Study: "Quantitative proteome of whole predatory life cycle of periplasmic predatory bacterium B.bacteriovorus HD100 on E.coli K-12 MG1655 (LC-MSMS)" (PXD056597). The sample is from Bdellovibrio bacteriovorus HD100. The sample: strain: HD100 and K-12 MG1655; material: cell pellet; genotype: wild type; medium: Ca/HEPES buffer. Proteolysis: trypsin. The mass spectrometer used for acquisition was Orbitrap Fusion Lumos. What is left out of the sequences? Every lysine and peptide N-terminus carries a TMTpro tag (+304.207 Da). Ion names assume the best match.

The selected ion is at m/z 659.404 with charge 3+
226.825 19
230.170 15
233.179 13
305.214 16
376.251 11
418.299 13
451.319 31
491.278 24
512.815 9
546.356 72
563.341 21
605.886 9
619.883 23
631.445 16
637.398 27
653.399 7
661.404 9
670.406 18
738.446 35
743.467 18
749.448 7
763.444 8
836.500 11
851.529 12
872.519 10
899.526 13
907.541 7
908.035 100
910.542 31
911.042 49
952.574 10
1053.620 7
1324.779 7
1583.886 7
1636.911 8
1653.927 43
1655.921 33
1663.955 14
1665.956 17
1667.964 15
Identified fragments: 451.319 is y1 | 637.398 is y2 | 738.446 is y3 | 851.529 is y4 | 952.574 is y5 | 1053.620 is y6 | 743.467 is y7^2 | 376.251 is b1 | 491.278 is b2 | 512.815 is b4^2 | 563.341 is b5^2 | 619.883 is b6^2 | 670.406 is b7^2 | 763.444 is b8^2 | 661.404 is b7-H2O^2 | 653.399 is precursor-H2O^3 | 305.214 is cleaved tag
Peptide: ADKTTLTWK
Estimated confidence: 99%
Modifications: only the fixed ones
Bond coverage: 8 of 8
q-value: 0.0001
Protein: Fibronectin type-III domain-containing protein (Bd3610, Q6MHD9)
Protein positions: 75-83
Taxon: Bdellovibrio bacteriovorus
Precursor neutral mass: 1975.190 Da